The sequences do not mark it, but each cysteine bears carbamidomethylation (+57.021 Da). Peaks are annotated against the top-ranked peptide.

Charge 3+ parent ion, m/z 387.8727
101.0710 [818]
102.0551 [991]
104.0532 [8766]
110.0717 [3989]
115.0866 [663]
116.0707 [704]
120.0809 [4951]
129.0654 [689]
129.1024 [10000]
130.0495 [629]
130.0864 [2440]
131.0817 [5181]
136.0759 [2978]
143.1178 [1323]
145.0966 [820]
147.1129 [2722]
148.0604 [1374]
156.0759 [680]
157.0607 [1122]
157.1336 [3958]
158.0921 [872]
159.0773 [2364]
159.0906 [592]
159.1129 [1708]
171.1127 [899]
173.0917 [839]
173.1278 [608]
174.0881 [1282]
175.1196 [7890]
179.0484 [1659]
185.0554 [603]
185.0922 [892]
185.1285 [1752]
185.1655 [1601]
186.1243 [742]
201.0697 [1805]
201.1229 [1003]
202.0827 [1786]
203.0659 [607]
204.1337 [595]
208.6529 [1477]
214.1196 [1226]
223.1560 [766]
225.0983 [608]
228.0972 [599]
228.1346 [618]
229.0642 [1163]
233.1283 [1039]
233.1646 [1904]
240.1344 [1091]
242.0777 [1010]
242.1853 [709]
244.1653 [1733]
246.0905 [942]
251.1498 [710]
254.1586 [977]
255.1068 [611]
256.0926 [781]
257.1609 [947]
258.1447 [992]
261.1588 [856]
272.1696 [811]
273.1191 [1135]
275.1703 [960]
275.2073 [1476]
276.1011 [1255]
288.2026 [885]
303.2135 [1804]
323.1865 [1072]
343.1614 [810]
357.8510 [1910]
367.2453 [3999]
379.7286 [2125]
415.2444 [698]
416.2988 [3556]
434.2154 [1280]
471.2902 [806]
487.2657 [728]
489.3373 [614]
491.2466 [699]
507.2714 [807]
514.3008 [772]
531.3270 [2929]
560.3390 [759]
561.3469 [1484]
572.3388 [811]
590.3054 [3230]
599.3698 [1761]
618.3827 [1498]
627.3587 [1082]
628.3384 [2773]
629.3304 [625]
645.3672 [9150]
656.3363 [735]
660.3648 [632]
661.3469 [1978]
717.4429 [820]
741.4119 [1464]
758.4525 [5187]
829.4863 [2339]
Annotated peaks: 175.12 (y_1), 303.21 (y_2), 416.30 (y_3), 208.65 (y_3++), 531.33 (y_4), 645.37 (y_5), 323.19 (y_5++), 758.45 (y_6), 379.73 (y_6++), 829.49 (y_7), 415.24 (y_7++), 246.09 (b_2), 158.09 (y_1-NH3), 514.30 (y_4-NH3), 257.16 (y_4-H2O++), 627.36 (y_5-H2O), 628.34 (y_5-NH3), 507.27 (y_9-NH3++), 229.06 (b_2-NH3), 255.11 (int(NSA-H2O)), 273.12 (int(NSA)), 343.16 (int(LND)), 104.05 (imm M)
Ranked matches: {"MNSALNDLKR": "firm, 99%"}
Modifications: none
Formula: C47H84N16O16S
Error: -0.8 ppm
Cleavages seen: 8 of 9
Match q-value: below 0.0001
Neutral mass: 1160.596 Da
Residues whose order the peaks leave open: M1-N2

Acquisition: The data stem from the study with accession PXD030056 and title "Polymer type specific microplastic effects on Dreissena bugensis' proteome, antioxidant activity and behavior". Organism: Dreissena rostriformis bugensis. The sample: material: digestive gland. The proteins were cleaved with trypsin. Instrument used: Q Exactive HF-X.